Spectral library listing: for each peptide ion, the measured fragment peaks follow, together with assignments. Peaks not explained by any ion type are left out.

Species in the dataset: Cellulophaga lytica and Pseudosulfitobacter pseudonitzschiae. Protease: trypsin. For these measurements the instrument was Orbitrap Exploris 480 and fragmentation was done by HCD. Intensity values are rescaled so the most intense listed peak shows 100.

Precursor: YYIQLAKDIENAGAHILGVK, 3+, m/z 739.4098
102.055: 16 <imm. E>;
110.072: 14 <imm. H>;
129.102: 48 <y1-H2O>;
136.076: 93 <imm. Y>;
147.112: 22 <y1>;
200.140: 18 <AK internal>;
242.150: 25 <IQ internal>;
299.139: 100 <a2>;
303.204: 12 <y3>;
327.134: 70 <b2>;
416.293: 16 <y4>;
433.268: 12 <y9^2>;
440.223: 15 <b3>;
568.284: 13 <b4>;
666.428: 15 <y6>;
681.369: 10 <b5>;
732.915: 27 <y14^2>;
733.735: 19 <parent-NH3^3>;
768.424: 46 <y15^2>;
794.488: 44 <y8>;
824.972: 36 <y16^2>;
865.534: 10 <y9>;
880.494: 45 <b7>;
889.014: 29 <y17^2>;
937.048: 18 <y18-NH3^2>;
945.542: 49 <y18^2>;
979.587: 25 <y10>;
995.525: 16 <b8>;
1108.607: 22 <b9>;
1336.736: 17 <y13>
Chance of being right: 0.99

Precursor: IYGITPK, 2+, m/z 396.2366
129.102: 4 <y1-H2O>;
130.086: 3 <y1-NH3>;
136.076: 14 <imm. Y>;
147.113: 5 <y1>;
226.155: 2 <y2-H2O>;
244.167: 11 <y2>;
249.160: 8 <a2>;
345.216: 4 <y3>;
515.321: 18 <y5>;
530.297: 4 <b5-H2O>;
548.302: 100 <b5>;
678.383: 14 <y6>
Chance of being right: 0.95